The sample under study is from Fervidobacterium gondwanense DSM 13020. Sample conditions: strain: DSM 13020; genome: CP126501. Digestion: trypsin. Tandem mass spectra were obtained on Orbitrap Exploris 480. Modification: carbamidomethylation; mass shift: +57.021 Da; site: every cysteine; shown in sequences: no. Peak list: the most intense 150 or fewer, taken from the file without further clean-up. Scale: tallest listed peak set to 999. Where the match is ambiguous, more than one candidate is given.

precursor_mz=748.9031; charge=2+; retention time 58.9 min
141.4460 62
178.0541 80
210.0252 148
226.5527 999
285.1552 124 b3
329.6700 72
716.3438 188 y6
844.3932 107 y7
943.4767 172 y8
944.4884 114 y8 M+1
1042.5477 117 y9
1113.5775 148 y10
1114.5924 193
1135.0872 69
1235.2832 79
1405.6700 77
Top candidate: IGNVAVVQPSNWGR - 90%
PTMs: none | Explained intensity: 35% | Bonds covered: 6 of 13 | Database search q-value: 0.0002 | Source protein: 2',3'-cyclic-nucleotide 2'-phosphodiesterase / 3'-nucleotidase (SAMN02745226_00951, A0A1M7SJK9) | Precursor neutral mass: 1495.792 Da